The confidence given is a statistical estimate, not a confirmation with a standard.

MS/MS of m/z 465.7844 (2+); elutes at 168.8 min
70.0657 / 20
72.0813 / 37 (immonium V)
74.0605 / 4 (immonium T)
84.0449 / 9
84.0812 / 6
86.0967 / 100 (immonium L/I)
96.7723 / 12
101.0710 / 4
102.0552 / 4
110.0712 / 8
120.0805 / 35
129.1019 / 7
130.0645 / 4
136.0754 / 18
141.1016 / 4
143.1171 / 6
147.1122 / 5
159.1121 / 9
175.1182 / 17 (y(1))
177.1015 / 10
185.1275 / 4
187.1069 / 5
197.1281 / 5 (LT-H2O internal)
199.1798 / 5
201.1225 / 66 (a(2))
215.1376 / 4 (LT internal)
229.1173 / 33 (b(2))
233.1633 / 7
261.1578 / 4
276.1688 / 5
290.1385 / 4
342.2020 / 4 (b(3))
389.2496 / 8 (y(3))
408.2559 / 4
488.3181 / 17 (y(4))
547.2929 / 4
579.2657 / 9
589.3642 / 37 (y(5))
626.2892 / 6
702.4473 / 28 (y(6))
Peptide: DLLTVTLR
Certainty: almost certain
Also possible: none
Modified residues: none; Calculated mass: 929.5546 Da; Mass error: -0.4 ppm; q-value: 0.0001; Order taken from the database: D1-L2, T6-L7

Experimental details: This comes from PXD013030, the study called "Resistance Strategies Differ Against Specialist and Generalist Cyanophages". Recorded for this sample: organism: Synechococcus; treatment: cyanophage infection. Digestion was done with trypsin. Run on Q Exactive, fragmented with HCD.